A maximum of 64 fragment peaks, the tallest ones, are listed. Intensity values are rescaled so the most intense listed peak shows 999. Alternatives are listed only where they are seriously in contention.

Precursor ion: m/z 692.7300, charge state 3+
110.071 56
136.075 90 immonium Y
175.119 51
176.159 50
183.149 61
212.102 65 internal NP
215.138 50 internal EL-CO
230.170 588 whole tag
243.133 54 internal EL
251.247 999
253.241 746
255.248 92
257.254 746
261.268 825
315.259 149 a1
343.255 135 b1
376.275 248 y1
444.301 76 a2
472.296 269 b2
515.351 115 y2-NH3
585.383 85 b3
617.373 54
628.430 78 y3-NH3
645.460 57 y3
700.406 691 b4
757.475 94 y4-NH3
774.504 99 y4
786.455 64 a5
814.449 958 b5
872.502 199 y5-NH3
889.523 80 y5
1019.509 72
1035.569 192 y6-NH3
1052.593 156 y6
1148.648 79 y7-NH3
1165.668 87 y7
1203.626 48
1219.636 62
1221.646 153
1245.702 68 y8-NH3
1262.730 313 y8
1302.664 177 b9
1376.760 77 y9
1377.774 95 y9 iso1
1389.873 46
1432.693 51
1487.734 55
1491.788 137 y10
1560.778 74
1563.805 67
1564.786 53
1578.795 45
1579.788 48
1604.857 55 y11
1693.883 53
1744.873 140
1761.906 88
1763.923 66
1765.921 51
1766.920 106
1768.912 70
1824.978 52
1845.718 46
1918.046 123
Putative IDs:
  (+229.16)-LELDNPLYDELRK(+229.16) (secure, 99%)
Mods: a TMT 6/10/11-plex tag on the N-terminus and a TMT 6/10/11-plex tag on K13
Molecular formula: C88[13C]8H156N20[15N]2O28
Theoretical neutral mass: 2075.1669 Da
Intensity explained: 52%
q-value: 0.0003
From protein: Tripeptidyl-peptidase 2 (MGAL_10B047648, A0A8B6H8W7)
Residues: 1056-1068
Stretches of unproven order: L11-R12

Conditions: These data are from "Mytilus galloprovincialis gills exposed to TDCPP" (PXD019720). Species of origin: Mytilus galloprovincialis. Sample details: run type: fraction series; material: gills; mixed conditions: control, solvent control (acetone) and TDCPP 10 µg/L at 7 and 28 days; extract: high pH reversed-phase peptide fraction; fraction: fraction 4. For digestion, trypsin was used. Mass spectrometer: LTQ Orbitrap Elite.